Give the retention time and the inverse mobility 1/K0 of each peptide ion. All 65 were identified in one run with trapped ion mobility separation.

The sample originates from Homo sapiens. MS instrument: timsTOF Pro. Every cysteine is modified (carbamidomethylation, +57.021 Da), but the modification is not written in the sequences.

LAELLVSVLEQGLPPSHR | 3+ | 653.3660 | 93.3 min | 0.902
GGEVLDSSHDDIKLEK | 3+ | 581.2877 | 36.4 min | 0.875
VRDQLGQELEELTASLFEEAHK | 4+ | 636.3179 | 100.1 min | 0.900
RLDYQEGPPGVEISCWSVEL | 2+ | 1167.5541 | 89.9 min | 1.262
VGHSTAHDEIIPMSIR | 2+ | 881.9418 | 42.4 min | 1.107
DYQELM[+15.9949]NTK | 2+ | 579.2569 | 27.8 min | 0.899
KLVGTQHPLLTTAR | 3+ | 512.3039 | 29.3 min | 0.880
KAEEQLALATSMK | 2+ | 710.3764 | 37.6 min | 1.025
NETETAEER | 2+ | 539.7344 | 2.5 min | 0.840
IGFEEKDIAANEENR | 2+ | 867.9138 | 40.2 min | 1.099
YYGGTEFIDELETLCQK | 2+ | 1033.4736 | 88.5 min | 1.214
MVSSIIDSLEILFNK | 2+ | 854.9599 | 108.2 min | 1.087
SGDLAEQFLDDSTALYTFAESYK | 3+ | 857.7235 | 107.1 min | 1.061
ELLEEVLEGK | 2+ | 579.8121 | 70.1 min | 0.931
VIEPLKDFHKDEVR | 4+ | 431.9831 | 36.8 min | 0.809
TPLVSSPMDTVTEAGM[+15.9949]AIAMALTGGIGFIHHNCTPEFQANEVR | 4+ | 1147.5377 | 110.7 min | 1.234
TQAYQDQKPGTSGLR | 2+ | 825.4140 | 23.5 min | 1.067
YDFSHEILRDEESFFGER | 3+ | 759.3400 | 82.0 min | 0.931
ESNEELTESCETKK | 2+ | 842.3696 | 18.3 min | 1.073
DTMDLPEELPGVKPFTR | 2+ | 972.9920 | 74.4 min | 1.178
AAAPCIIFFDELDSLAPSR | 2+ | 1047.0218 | 104.7 min | 1.238
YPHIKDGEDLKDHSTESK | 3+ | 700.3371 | 23.7 min | 0.923
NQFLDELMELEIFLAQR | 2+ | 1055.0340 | 113.5 min | 1.209
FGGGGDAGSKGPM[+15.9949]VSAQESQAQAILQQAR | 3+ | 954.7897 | 58.1 min | 1.026
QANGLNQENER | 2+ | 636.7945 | 14.2 min | 0.913
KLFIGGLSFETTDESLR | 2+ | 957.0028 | 72.6 min | 1.182
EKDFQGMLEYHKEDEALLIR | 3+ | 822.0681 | 59.4 min | 0.970
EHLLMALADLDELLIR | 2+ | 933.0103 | 105.3 min | 1.174
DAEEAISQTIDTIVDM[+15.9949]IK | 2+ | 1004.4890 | 109.8 min | 1.259
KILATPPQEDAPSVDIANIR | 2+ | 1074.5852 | 60.1 min | 1.234
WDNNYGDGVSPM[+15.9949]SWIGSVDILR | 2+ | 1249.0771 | 95.8 min | 1.303
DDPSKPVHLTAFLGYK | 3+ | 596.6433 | 58.6 min | 0.896
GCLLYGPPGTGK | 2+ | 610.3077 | 43.7 min | 0.915
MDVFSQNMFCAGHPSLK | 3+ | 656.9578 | 65.5 min | 0.935
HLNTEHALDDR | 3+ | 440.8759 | 17.9 min | 0.786
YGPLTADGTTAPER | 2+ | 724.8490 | 38.5 min | 1.005
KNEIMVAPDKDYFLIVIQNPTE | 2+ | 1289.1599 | 86.8 min | 1.345
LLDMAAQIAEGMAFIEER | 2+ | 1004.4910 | 105.6 min | 1.199
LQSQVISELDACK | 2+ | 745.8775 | 51.6 min | 1.026
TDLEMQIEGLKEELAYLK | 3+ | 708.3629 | 93.0 min | 0.970
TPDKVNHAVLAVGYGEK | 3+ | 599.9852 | 35.3 min | 0.859
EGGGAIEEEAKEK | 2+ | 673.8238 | 19.4 min | 0.997
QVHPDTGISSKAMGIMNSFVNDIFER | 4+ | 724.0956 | 97.9 min | 0.858
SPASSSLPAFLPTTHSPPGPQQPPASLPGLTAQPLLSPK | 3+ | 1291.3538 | 88.9 min | 1.184
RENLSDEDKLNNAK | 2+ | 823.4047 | 19.8 min | 1.042
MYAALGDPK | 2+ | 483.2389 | 34.1 min | 0.851
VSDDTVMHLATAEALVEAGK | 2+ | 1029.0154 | 71.8 min | 1.247
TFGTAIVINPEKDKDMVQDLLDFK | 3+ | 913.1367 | 93.7 min | 1.112
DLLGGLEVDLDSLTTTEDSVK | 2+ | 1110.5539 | 105.1 min | 1.324
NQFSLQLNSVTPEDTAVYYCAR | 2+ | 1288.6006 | 77.0 min | 1.336
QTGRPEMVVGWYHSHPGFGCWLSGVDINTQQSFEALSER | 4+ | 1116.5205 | 86.2 min | 1.084
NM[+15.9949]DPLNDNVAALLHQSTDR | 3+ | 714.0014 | 66.0 min | 0.982
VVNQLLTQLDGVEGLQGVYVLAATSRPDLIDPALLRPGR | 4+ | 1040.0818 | 105.1 min | 1.200
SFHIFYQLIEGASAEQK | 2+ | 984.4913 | 77.3 min | 1.182
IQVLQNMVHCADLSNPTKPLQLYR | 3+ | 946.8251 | 71.6 min | 1.110
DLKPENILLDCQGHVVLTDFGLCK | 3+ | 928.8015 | 87.1 min | 1.040
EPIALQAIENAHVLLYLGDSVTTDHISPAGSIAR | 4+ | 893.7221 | 102.2 min | 1.110
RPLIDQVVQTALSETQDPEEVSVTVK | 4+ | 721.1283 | 90.2 min | 0.940
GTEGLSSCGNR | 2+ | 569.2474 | 15.4 min | 0.878
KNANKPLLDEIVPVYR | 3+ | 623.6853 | 57.7 min | 0.905
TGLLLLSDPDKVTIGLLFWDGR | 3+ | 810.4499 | 106.6 min | 1.098
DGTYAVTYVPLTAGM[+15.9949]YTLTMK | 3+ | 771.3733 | 86.8 min | 1.025
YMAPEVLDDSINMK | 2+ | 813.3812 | 66.1 min | 1.086
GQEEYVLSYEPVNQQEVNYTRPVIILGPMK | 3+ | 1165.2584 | 84.2 min | 1.119
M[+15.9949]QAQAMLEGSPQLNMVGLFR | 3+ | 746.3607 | 87.2 min | 0.923